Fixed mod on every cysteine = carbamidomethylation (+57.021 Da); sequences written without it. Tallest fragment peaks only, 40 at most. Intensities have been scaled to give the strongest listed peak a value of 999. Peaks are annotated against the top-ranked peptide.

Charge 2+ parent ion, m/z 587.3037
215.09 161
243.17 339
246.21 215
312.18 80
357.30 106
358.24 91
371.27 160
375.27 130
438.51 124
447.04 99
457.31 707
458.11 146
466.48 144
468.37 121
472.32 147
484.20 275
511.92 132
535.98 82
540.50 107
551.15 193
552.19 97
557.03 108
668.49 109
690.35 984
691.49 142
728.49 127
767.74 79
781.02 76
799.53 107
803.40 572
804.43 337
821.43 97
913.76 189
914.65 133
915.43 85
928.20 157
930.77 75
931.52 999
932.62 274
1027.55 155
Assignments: {"y2": 246.21, "y3": 375.27, "y6": 690.35, "y7": 803.40, "y8": 931.52, "y8^2": 466.48, "b2": 243.17, "b3": 371.27, "b4": 484.20, "b6": 728.49, "b7": 799.53, "b9": 1027.55, "y3-H2O": 357.30, "y8-H2O^2": 457.31, "a2": 215.09, "y6+i": 691.49, "y7+i": 804.43, "y8+i": 932.62}
Shortlist:
- LEQLN[Deamidated]EAEVK (95%)
Modifications: deamidation on N5 | Molecular formula: C50H84N12O20 | Calculated monoisotopic mass: 1172.5925 Da | Mass error: +0.3 ppm | Bonds covered: 7 of 9 | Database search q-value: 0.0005 | Organism: Bacillus subtilis | Residues the ladder does not order: L1-E2, N5-E6

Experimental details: organism=Bacillus subtilis subsp. subtilis str. 168. Protease used: trypsin. Measurements were performed with Q Exactive Plus as the instrument. Fragment tolerance: 0.5 m/z.